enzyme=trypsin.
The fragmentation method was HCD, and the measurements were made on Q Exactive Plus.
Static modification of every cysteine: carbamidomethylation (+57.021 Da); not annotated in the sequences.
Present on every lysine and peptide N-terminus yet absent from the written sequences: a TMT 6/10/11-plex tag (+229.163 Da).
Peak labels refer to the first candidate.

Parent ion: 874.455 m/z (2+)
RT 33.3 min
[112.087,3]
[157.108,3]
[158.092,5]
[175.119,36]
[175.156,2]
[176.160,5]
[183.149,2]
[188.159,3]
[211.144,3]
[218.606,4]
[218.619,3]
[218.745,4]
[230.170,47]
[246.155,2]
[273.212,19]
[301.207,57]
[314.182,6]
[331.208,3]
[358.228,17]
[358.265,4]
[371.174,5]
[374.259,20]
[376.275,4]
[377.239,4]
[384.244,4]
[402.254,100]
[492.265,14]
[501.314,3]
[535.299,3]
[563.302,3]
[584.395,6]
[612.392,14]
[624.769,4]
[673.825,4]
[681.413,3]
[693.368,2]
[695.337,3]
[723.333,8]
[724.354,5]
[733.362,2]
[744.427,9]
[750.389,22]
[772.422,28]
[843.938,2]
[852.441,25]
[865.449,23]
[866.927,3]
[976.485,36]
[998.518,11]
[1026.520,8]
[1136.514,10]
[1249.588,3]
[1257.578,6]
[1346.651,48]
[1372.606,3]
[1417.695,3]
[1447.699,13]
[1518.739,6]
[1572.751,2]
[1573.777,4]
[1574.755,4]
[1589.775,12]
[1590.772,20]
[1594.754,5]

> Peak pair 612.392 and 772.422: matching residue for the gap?
With a residue mass of 160.031, cysteine (C) with carbamidomethylation matches the gap of 160.030.

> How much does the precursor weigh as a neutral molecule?
Subtract 1.00728 from the m/z and multiply the result by 2: 1746.895 Da.

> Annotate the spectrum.
y1 +R (175.119); y3 +GV (331.208); y5 +GF (535.299); y7 +GT (693.368); y8 +G (750.389); y10 +PE (976.485); y11 +C (1136.514); y12 +L (1249.588); y13 +P (1346.651); y13++ (673.825); y14 +T (1447.699); y14++ (724.354); b1 +A (301.207); b2 +T (402.254); b4 +PL (612.392); b5 +C (772.422); b7 +PE (998.518); b12 (1417.695); b14 +GV (1573.777); y1-H2O (157.108); y1-NH3 (158.092); y3-NH3 (314.182); y8-NH3 (733.362); b2-H2O (384.244); a1 (273.212); a2 (374.259); a4 (584.395); a5 (744.427); precursor-H2O++ (865.449); PL-CO internal (183.149); PL internal (211.144); PLC internal (371.174); imm. R-NH3 (112.087); tag ion (230.170)

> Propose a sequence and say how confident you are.
ATPLCPEGGTGFGVR [confident, 99%]

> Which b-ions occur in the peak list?
b1, b2, b4, b5, b7, b12 and b14.

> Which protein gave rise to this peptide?
Probable cytosol aminopeptidase (pepA, A0ABX6NJZ2), residues 505 to 519.